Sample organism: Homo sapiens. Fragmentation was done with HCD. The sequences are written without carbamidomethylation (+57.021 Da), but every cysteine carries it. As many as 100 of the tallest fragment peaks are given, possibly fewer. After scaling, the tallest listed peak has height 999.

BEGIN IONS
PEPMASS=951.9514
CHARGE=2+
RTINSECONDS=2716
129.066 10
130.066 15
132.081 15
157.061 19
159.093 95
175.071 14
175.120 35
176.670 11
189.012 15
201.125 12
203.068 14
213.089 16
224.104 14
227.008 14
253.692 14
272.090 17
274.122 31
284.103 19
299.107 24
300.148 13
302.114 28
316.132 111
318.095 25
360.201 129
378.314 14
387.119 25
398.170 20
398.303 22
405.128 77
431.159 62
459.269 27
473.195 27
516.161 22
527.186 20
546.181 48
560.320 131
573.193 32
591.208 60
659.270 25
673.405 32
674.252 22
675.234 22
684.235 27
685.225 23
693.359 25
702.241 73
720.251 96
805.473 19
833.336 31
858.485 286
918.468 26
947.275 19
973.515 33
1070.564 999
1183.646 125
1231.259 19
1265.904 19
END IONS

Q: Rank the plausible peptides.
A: SSDDWEIPDGQITVGQR
Est. probability: 99%

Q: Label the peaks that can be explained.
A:
175.120 y1 +R
360.201 y3 +GQ
459.269 y4 +V
560.320 y5 +T
673.405 y6 +I
858.485 y8 +GQ
973.515 y9 +D
1070.564 y10 +P
1183.646 y11 +I
175.071 b2 +SS
405.128 b4 +DD
591.208 b5 +W
720.251 b6 +E
833.336 b7 +I
157.061 b2-H2O
272.090 b3-H2O
387.119 b4-H2O
573.193 b5-H2O
702.241 b6-H2O
201.125 internal-TV
203.068 internal-SD
213.089 internal-PD
274.122 internal-DW-CO
302.114 internal-DW
316.132 internal-WE
318.095 internal-SDD
398.170 internal-PDGQ
431.159 internal-DWE
159.093 imm W

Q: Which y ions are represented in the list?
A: y1, y3, y4, y5, y6, y8, y9, y10 and y11.